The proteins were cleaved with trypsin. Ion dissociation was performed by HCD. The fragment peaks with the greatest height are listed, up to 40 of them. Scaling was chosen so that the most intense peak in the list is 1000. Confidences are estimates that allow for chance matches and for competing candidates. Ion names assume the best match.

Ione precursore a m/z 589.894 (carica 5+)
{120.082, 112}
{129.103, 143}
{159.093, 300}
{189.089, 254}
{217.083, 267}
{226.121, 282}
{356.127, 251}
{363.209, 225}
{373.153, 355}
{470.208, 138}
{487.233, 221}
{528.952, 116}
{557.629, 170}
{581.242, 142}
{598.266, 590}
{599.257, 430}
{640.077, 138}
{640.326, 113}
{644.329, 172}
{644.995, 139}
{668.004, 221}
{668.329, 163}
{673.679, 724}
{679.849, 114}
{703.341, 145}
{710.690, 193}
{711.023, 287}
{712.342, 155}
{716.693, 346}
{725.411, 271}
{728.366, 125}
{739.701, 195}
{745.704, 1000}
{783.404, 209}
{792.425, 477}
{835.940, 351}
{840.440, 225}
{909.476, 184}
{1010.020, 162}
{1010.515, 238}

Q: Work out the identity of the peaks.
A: 725.411: y6; 363.209: y6++; 840.440: y7 +D; 679.849: y11++; 792.425: y13++ +PK; 835.940: y14++ +S; 557.629: y14+++; 909.476: y15++ +F; 1010.020: y17++ +SN; 673.679: y17+++; 716.693: y18+++ +E; 745.704: y19+++ +S; 783.404: y20+++ +I; 373.153: b3 +WAD; 470.208: b4 +P; 598.266: b5 +Q; 129.103: y1-H2O; 581.242: b5-NH3; 189.089: internal SE-CO; 217.083: internal SE; 226.121: internal PQ; 120.082: imm F; 159.093: imm W; 1010.515: y17++ isotope

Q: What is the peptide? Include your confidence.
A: WADPQISESNFSPKFNEKDGHVERK (confidence 99%)

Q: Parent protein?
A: ADP-ribose pyrophosphatase, mitochondrial (NUDT9, Q9BW91), residues 110 to 134.

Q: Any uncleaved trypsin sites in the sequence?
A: The enzyme failed to cut after K14, K18 and R24, giving a count of 3.

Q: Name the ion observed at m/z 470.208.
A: Identity of m/z 470.208: b4 - the first 4 residues (WADP), charge 1+.